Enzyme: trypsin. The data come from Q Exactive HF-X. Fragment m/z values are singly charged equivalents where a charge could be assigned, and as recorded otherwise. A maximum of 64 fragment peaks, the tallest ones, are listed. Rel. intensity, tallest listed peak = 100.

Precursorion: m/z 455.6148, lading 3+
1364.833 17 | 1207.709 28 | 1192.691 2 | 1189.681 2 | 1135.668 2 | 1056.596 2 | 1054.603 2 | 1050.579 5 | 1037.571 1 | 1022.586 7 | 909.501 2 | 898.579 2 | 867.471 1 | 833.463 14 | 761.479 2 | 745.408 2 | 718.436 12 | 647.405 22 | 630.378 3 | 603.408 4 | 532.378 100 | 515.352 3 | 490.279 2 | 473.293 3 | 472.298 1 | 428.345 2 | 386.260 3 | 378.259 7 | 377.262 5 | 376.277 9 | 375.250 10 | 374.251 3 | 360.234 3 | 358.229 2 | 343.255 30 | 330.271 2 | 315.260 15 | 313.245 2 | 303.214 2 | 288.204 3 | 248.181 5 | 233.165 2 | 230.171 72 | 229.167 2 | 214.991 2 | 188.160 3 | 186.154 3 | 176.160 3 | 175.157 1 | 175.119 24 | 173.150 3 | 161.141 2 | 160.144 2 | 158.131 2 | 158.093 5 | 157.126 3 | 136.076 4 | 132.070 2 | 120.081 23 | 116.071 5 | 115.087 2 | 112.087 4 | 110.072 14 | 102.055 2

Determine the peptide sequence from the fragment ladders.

In neutral form, the 3+ precursor at m/z 455.6148 has a mass of 1363.823 Da.

y ladder, starting at 19.018 for water plus a proton, read from the C-terminus:
y1 175.119: +156.101 = R
y2 532.378: +357.259 = K(+229.16)
y3 647.405: +115.027 = D
y5 909.501: +262.096 = maybe D + F, or M + M; order not shown
y6 1022.586: +113.085 = L/I
What remains between the final y ion and the whole peptide (MH+)? 342.24 = L/I with the terminal +229.16

Stepping through the b ions from the N-terminus, beginning from a proton (1.007):
b1 343.255: +342.248 = L/I with the terminal +229.16
b3 603.408: +260.153 = maybe F + L/I; order not shown
b4 718.436: +115.028 = D
b5 833.463: +115.027 = D
Beyond the last b ion, up to the whole peptide (MH+, less water): 513.36 = maybe K(+229.16) + R; order not shown

From b 603.408, y 909.501 and the neutral mass: 147.07 = F

The matched sequence, [TMT6plex]-ILFDDK[TMT6plex]R, has a theoretical mass of 1363.823 Da. The ladders do not distinguish L from I.

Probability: 99%
Peak assignments: 532.38 [y2] | 230.17 [intact tag] | 343.26 [b1] | 175.12 [y1] | 120.08 [imm. F] | 647.41 [y3] | 1364.83 [p] | 315.26 [a1] | 833.46 [b5] | 718.44 [b4] | 1022.59 [y6] | 158.09 [y1-NH3] | 112.09 [imm. R-NH3] | 603.41 [b3] | 630.38 [y3-NH3] | 473.29 [int DK[TMT6plex]] | 515.35 [y2-NH3] | 428.35 [a2] | 745.41 [y4-NH3] | 909.50 [y5]